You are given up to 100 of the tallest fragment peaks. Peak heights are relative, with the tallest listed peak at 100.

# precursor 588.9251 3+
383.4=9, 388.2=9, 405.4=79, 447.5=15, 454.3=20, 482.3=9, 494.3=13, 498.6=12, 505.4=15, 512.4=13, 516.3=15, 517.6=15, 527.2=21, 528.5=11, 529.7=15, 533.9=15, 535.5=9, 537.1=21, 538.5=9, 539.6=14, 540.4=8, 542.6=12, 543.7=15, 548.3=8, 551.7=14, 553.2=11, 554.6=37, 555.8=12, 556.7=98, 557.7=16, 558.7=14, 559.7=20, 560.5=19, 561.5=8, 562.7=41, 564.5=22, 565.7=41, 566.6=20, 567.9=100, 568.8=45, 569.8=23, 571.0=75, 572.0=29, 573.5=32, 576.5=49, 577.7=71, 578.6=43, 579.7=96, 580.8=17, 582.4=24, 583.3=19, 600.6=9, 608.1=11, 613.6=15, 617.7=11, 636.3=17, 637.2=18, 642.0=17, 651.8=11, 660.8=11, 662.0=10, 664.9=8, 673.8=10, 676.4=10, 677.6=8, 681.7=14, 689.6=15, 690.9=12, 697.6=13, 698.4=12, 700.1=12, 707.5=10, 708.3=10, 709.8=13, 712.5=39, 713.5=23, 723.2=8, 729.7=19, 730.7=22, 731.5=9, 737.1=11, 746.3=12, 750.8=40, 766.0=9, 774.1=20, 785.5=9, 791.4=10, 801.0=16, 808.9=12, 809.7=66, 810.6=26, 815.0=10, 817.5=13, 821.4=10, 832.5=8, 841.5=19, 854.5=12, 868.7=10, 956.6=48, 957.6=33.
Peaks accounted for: 383.4 is y(3), 405.4 is y(7)^2, 712.5 is y(6) or b(6), 750.8 is y(13)^2, 809.7 is y(7), 810.6 is y(7) isotope, 841.5 is b(7), 956.6 is b(8), 957.6 is b(8) isotope
Putative peptide: HQLDAM[Oxidation]EDPEEAHAR (0.99)
Precursor error: +0.1 ppm | Cleavages seen: 4 of 14 | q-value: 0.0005 | Order not fixed by the main ion series: H1-Q2, L3-E7, P9-A12, H13-R15

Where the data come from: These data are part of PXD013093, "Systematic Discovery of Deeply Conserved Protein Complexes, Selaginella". The sample derives from Selaginella moellendorffii. Sample conditions: run type: fraction series; material: green tissue; extract: native protein extract, size exclusion chromatography; fraction: SEC fraction 23. Digestion was done with trypsin. The experiment used Orbitrap Fusion Lumos as its mass spectrometer. Fragments were measured at unit resolution, so match them within 0.5 m/z.